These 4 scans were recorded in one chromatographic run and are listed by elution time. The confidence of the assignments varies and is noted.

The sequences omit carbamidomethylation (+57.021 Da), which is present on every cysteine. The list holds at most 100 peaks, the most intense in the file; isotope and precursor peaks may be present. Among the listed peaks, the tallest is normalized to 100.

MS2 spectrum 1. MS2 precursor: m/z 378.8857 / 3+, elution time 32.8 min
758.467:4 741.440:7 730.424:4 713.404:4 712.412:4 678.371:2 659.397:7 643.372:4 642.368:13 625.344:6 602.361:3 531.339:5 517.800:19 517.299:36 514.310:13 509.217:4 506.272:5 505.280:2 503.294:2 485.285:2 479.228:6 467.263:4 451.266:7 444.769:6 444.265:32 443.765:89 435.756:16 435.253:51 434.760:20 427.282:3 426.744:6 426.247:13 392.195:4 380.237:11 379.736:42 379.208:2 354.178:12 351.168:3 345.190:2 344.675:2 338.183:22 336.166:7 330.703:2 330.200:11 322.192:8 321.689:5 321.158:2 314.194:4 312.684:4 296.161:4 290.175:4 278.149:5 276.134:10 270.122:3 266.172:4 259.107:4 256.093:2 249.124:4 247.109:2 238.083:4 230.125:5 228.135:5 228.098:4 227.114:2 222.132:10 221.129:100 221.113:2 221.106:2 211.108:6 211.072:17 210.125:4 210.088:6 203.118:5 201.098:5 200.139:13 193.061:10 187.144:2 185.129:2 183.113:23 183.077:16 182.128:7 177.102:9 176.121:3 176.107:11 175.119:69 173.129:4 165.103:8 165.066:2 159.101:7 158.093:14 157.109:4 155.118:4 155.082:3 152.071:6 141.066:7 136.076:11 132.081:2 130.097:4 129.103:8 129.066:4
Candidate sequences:
1) TFQVQSIRR (prob. 99%)
Monoisotopic mass: 1133.6305 Da
Matched peaks: 175.119 = y1; 531.339 = y4; 266.172 = y4(2+); 659.397 = y5; 330.200 = y5(2+); 758.467 = y6; 443.765 = y7(2+); 517.299 = y8(2+); 249.124 = b2; 157.109 = y1-H2O; 158.093 = y1-NH3; 314.194 = y2-NH3; 427.282 = y3-NH3; 514.310 = y4-NH3; 642.368 = y5-NH3; 321.689 = y5-NH3(2+); 741.440 = y6-NH3; 434.760 = y7-H2O(2+); 435.253 = y7-NH3(2+); 221.129 = a2; 200.139 = QV-CO internal; 228.135 = QV internal; 276.134 = FQ internal; 485.285 = QSIR internal; 176.121 = y1 M+1; 222.132 = a2 M+1; 330.703 = y5(2+) M+1; 435.756 = y7-NH3(2+) M+1; 444.265 = y7(2+) M+1; 444.769 = y7(2+) M+2; 517.800 = y8(2+) M+1; 643.372 = y5-NH3 M+1

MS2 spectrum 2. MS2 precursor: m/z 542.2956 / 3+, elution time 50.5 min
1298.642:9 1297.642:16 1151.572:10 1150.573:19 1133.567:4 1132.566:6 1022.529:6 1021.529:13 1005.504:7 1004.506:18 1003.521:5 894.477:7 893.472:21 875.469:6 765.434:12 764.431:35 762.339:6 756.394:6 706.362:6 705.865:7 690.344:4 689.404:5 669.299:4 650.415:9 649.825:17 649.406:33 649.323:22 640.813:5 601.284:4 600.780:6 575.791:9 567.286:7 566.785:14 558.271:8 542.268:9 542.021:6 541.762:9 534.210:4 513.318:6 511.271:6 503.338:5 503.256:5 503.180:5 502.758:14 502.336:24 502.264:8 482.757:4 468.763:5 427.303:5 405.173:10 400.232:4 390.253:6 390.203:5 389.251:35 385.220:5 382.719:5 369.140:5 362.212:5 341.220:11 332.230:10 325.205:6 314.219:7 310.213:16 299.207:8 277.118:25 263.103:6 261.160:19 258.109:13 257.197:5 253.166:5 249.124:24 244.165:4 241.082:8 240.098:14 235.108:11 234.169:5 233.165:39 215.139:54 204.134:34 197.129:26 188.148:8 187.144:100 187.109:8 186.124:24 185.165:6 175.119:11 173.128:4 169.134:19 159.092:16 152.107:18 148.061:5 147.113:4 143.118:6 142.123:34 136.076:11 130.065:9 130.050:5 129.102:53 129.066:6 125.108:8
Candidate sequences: no confident match

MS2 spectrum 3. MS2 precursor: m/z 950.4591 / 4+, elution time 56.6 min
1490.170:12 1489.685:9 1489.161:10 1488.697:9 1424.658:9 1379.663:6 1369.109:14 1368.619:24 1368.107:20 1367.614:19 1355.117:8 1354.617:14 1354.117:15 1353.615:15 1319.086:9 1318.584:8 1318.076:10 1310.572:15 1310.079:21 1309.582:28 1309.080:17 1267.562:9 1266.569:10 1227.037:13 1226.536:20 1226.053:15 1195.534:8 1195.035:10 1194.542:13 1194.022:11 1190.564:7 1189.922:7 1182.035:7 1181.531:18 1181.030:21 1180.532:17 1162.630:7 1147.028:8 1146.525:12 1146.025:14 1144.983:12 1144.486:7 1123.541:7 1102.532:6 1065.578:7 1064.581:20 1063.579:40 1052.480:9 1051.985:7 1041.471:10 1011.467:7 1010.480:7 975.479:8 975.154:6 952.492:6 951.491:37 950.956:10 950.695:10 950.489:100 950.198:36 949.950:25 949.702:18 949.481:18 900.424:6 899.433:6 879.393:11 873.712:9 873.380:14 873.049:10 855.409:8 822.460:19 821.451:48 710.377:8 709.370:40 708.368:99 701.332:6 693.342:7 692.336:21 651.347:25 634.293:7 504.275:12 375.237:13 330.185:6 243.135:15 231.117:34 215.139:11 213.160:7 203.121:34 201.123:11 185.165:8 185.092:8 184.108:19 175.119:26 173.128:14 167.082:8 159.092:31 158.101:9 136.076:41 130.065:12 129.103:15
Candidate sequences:
1) MVVWDEDGFQGRRHEFTAECPSVLELGFETVR isolated at M+2 (prob. 90%)
Monoisotopic mass: 3795.7774 Da
Matched peaks: 175.119 = y1; 375.237 = y3; 504.275 = y4; 651.347 = y5; 708.368 = y6; 821.451 = y7; 1063.579 = y9; 231.117 = b2; 330.185 = b3; 1146.025 = b19(2+); 1318.076 = b22(2+); 1367.614 = b23(2+); 1102.532 = y19-NH3(2+); 1309.080 = b22-H2O(2+); 203.121 = a2; 949.950 = parent(4+); 167.082 = PS-H2O internal; 173.128 = TV-CO internal; 185.092 = PS internal; 185.165 = VL-CO internal; 201.123 = TV internal; 213.160 = VL internal; 215.139 = LE-CO internal; 243.135 = LE internal; 159.092 = imm W; 709.370 = y6 M+1; 710.377 = y6 M+2; 822.460 = y7 M+1; 950.198 = parent(4+) M+1; 1064.581 = y9 M+1; 1065.578 = y9 M+2; 1146.525 = b19(2+) M+1; 1147.028 = b19(2+) M+2; 1309.582 = b22-H2O(2+) M+1; 1310.079 = b22-H2O(2+) M+2; 1310.572 = b22-H2O(2+) M+3; 1318.584 = b22(2+) M+1; 1319.086 = b22(2+) M+2; 1368.107 = b23(2+) M+1; 1368.619 = b23(2+) M+2; 1369.109 = b23(2+) M+3

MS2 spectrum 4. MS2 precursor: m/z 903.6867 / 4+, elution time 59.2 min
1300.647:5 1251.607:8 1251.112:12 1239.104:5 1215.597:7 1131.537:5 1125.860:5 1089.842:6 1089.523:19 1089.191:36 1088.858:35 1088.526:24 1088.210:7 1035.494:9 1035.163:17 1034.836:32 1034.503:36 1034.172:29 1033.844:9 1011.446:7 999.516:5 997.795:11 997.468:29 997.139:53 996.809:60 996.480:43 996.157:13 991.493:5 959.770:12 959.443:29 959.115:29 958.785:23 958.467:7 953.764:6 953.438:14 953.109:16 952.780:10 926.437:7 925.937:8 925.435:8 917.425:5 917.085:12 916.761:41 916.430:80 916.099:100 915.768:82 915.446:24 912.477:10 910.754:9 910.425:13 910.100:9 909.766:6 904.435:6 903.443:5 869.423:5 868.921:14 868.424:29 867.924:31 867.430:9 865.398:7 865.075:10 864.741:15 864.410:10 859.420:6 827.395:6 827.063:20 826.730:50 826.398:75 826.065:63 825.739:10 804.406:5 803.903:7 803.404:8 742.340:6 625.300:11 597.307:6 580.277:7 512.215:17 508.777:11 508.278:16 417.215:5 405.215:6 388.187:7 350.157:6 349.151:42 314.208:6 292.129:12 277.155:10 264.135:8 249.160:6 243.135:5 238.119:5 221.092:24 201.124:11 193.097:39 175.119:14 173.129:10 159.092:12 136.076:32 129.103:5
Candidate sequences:
1) GYQYLLEPGDFRHWN(deam)EWGAFQ(deam)PQMQSLRR (prob. 90%)
Monoisotopic mass: 3610.6841 Da
Matched peaks: 175.119 = y1; 508.278 = y8(2+); 803.404 = y13(2+); 867.924 = y14(2+); 925.435 = y15(2+); 826.065 = y19(3+); 864.410 = y20(3+); 915.768 = y22(3+); 958.785 = y23(3+); 996.480 = y24(3+); 1034.172 = y25(3+); 1088.526 = y26(3+); 221.092 = b2; 349.151 = b3; 512.215 = b4; 625.300 = b5; 867.430 = b7; 859.420 = y14-NH3(2+); 193.097 = a2; 597.307 = a5; 173.129 = SL-CO internal; 201.124 = SL internal; 243.135 = LE internal; 249.160 = YL-CO internal; 264.135 = YQ-CO internal; 277.155 = YL internal; 292.129 = YQ internal; 405.215 = QYL internal; 136.076 = imm Y; 159.092 = imm W; 350.157 = b3 M+1; 508.777 = y8(2+) M+1; 803.903 = y13(2+) M+1; 804.406 = y13(2+) M+2; 826.398 = y19(3+) M+1; 826.730 = y19(3+) M+2; 827.063 = y19(3+) M+3; 864.741 = y20(3+) M+1; 865.075 = y20(3+) M+2; 868.424 = y14(2+) M+1; 868.921 = y14(2+) M+2; 869.423 = y14(2+) M+3; 916.099 = y22(3+) M+1; 916.430 = y22(3+) M+2; 916.761 = y22(3+) M+3; 925.937 = y15(2+) M+1; 926.437 = y15(2+) M+2; 959.115 = y23(3+) M+1; 959.443 = y23(3+) M+2; 959.770 = y23(3+) M+3; 996.809 = y24(3+) M+1; 997.139 = y24(3+) M+2; 997.468 = y24(3+) M+3; 1034.503 = y25(3+) M+1; 1034.836 = y25(3+) M+2; 1035.163 = y25(3+) M+3; 1088.858 = y26(3+) M+1; 1089.191 = y26(3+) M+2; 1089.523 = y26(3+) M+3

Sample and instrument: Source species: Homo sapiens. Lens regions homogenized and split into water-soluble, urea-soluble and urea-insoluble fractions; reduced, alkylated, trypsin-digested, STAGE-tip cleaned; nanoLC C18 90-min gradient, Q Exactive Plus, data-dependent HCD MS/MS. The sample: material: lens fiber cells; extract: urea-insoluble fraction; lens region: outer nucleus. Protein cleavage by trypsin. Which fragmentation method? HCD.